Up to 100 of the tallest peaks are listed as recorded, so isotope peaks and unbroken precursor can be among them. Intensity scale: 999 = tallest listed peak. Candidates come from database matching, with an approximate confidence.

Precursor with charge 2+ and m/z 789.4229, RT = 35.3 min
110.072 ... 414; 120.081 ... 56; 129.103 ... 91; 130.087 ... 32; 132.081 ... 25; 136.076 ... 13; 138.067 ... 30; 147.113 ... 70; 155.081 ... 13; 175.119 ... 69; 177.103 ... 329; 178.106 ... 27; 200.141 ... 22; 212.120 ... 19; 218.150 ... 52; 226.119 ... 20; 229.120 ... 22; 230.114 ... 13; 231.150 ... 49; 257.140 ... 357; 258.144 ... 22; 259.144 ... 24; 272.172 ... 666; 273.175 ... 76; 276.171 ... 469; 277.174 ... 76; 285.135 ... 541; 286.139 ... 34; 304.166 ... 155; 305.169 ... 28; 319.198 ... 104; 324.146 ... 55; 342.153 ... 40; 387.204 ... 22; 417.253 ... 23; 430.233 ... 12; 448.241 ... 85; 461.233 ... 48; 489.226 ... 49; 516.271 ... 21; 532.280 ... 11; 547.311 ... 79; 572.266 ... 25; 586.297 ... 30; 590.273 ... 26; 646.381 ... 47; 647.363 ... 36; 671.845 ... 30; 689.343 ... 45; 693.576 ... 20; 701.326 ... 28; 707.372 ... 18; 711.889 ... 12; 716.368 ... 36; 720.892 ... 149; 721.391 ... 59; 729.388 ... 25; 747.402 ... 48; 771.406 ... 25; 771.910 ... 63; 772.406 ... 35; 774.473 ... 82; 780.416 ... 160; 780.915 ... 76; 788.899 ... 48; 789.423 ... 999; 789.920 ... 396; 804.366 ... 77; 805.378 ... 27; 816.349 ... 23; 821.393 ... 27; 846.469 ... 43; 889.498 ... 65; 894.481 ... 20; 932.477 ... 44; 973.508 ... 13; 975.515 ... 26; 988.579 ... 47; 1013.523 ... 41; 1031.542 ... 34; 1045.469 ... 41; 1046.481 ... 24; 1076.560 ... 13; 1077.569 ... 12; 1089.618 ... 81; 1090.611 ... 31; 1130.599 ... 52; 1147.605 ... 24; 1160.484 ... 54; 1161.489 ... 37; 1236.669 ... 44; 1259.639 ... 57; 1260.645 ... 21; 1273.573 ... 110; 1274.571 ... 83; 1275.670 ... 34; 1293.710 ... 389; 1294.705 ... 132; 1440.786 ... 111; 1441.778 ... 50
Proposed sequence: HFGFTVDKVVETAK
Confidence: almost certain
Modifications: none | Theoretical neutral mass: 1576.8249 Da | Mass error: +4.0 ppm | Intensity explained: 64% | Backbone bonds with an ion: 13 of 13 | Observed mass: 1576.831 Da | Residues whose order the peaks leave open: none
Peak assignments: prec^2 (789.423), b2 (285.135), imm. H (110.072), prec^2 M+1 (789.920), y12 (1293.710), a2 (257.140), prec-18^2 (780.416), y13^2 (720.892), y12 M+1 (1294.705), y13 (1440.786), y3 (319.198), y1-18 (129.103), y4 (448.241), y7 (774.473), y10 (1089.618), y5 (547.311), b7 (804.366), prec-18^2 M+1 (780.915), y1 (147.113), y8 (889.498), y13^2 M+1 (721.391), b11 (1259.639), imm. F (120.081), b3-18 (324.146), y2 (218.150), b10 (1130.599), y13 M+1 (1441.778), b4 (489.226), a4 (461.233), y6 (646.381), y9 (988.579), b6 (689.343), b8 (932.477), b9-18 (1013.523), b3 (342.153), y12^2 (647.363), b13^2 (716.368), b2 M+1 (286.139), b9 (1031.542), y1-17 (130.087), b12-18^2 (671.845), b5 (590.273), b5-18 (572.266), int(VE) (229.120), a2 M+1 (258.144), y2-18 (200.141), b9^2 (516.271), b11 M+1 (1260.645), b13-18^2 (707.372), y13-18^2 (711.889), y4-18 (430.233)

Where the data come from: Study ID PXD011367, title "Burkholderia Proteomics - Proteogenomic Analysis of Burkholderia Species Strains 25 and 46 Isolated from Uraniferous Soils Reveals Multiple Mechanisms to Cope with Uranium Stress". Species: Burkholderia sp. H5.7(2011). Recorded for this sample: strain: SRS-46; genome: SAMN08567954; material: cells; treatment: untreated (no uranium); dose: 0 µM uranium; time: 1 day; medium: 4 M medium with 0.04% yeast extract. Digestion enzyme: trypsin. Data were collected on Q Exactive.